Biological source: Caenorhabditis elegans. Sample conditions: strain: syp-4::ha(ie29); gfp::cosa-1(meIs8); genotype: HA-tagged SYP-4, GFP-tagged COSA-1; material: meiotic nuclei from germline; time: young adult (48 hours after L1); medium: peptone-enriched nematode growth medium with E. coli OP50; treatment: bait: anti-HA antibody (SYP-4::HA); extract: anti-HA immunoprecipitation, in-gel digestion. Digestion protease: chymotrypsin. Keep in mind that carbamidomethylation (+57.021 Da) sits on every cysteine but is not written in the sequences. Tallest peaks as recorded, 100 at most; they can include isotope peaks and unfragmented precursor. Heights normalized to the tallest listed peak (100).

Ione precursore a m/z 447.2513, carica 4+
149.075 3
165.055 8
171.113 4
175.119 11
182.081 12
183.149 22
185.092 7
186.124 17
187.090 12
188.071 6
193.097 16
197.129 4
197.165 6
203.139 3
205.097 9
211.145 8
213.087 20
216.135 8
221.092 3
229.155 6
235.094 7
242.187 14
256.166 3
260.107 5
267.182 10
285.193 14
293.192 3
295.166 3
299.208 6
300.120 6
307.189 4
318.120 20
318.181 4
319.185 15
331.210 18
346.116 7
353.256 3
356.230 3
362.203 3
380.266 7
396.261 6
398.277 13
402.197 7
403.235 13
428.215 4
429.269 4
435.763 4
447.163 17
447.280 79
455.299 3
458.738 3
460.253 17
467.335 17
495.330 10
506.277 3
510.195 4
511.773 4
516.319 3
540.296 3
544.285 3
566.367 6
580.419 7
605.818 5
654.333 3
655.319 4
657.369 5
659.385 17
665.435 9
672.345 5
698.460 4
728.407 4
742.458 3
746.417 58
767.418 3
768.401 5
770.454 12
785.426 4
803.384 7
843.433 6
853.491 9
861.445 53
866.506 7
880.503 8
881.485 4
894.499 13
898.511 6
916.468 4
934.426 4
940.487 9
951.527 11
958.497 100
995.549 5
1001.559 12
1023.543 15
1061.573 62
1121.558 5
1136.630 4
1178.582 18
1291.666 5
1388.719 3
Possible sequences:
1. IGKVPIGYPDSKAEGVR	0.99
Modified residues: none; Molecular formula: C80H132N22O24; Theoretical neutral mass: 1784.9785 Da; Precursor error: -1.3 ppm; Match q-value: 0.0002; Taxon: Caenorhabditis elegans; Precursor neutral mass: 1784.976 Da; Residues the ladder does not order: I1-G2, K12-A13, G15-V16
Fragment annotation: 171.113 = b2; 175.119 = y1; 285.193 = int(GKV); 299.208 = b3; 300.120 = int(PDS); 331.210 = y3; 380.266 = b4-H2O; 398.277 = b4; 402.197 = int(DSKA); 428.215 = int(PDSK); 460.253 = y4; 467.335 = a5; 495.330 = b5; 659.385 = y6; 665.435 = b7; 746.417 = y7; 843.433 = y8-H2O; 861.445 = y8; 940.487 = y9-H2O; 958.497 = y9; 1121.558 = y10; 1178.582 = y11; 1291.666 = y12; 1388.719 = y13